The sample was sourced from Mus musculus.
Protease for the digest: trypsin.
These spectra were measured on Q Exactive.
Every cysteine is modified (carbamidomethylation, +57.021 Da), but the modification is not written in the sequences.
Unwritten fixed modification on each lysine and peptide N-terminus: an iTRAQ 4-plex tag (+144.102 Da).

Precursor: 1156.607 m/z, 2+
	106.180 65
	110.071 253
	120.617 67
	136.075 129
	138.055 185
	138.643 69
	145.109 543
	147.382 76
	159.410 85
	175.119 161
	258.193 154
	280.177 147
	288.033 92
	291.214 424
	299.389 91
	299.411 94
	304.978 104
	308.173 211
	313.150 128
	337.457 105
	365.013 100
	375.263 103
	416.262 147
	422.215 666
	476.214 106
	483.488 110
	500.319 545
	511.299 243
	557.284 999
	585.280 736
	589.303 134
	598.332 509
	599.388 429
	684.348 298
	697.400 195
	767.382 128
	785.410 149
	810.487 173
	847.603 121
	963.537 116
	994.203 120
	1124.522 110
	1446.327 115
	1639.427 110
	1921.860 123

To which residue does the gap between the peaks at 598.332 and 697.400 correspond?
A gap of 99.068 fits valine (V), residue mass 99.068.

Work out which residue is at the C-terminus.
Lysine, i.e. K.

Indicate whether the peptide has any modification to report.
No modification to report.

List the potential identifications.
YNYVTPTNYLELVSGYK
Assignment confidence: 99%

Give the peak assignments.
{"136.08": "Y immonium", "145.11": "whole tag", "280.18": "a1", "291.21": "y1", "308.17": "b1", "313.15": "internal PTN", "422.22": "b2", "476.21": "internal PTNY", "511.30": "y3", "557.28": "a3", "585.28": "b3", "589.30": "internal PTNYL", "598.33": "y4", "684.35": "b4", "697.40": "y5", "767.38": "b5-H2O", "810.49": "y6"}

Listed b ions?
b1, b2, b3 and b4.

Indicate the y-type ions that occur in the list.
y1, y3, y4, y5 and y6.